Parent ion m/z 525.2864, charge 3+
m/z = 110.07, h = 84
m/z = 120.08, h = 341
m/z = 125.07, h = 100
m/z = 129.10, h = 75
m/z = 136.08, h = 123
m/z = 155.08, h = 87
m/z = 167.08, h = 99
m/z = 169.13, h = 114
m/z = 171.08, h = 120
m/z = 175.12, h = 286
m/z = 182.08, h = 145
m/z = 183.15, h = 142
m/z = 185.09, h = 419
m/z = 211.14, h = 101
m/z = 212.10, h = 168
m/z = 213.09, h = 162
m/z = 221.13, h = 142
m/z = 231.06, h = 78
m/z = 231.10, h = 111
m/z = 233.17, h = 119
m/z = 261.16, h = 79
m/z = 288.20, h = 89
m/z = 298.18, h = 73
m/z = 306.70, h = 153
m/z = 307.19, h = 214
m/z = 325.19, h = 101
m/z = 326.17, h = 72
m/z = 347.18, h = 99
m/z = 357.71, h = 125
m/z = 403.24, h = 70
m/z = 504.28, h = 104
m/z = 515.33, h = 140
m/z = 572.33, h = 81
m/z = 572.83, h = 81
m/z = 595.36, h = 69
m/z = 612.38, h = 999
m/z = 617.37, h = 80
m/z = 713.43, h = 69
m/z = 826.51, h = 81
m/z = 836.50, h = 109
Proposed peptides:
- GDPLFSMITPNILR, probability 0.90
Mods: none
Bond coverage: 6 of 13
Order taken from the database: G1-M7, N11-I12
Fragment assignments: 612.38 is y5+, 120.08 is imm. F, 175.12 is y1+, 306.70 is y5++, 515.33 is y4+, 325.19 is internal PNI, 288.20 is y2+, 826.51 is y7+, 298.18 is y5-NH3++, 326.17 is internal DPL, 713.43 is y6+, 595.36 is y5-NH3+

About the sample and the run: The sample analysed here came from Equus caballus. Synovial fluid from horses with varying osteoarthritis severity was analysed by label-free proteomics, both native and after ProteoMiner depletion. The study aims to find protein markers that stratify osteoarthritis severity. Sample details: material: synovial fluid; extract: ProteoMiner depleted. Protein digestion was performed with trypsin. Instrument = Q Exactive.